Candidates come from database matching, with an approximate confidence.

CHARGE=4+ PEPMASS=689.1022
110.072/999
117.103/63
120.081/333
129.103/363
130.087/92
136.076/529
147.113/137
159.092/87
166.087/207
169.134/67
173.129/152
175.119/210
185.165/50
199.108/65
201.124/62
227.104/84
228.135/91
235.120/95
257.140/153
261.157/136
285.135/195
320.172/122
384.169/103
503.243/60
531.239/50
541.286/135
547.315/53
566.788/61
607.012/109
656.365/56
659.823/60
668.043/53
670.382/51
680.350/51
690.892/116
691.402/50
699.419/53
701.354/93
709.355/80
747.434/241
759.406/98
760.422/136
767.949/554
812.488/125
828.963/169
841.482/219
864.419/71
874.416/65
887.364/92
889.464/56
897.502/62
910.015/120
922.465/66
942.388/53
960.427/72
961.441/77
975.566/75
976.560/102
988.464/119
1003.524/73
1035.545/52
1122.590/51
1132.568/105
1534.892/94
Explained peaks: 175.12 [y1], 690.89 [y12++], 747.43 [y13++], 828.96 [y14++], 897.50 [y15++], 235.12 [b2], 960.43 [b8], 110.07 [imm. H], 120.08 [imm. F], 136.08 [imm. Y]
Candidate: HPEFSTFNHYLTVTHLAAEINRR
Certainty: 0.90
Elemental formula: C124H185N37O35
Cleavages seen: 6 of 22
Measured neutral mass: 2752.380 Da
Likely also present: VM[Oxidation]HFPVGILRPNWLQGGK/3 at m/z 689.04, with 147.11 [y1], 261.16 [y3], 384.17 [b3], 531.24 [b4], 1534.89 [y14]

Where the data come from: The protein sample was treated with trypsin for digestion. Fragment ions were generated by HCD.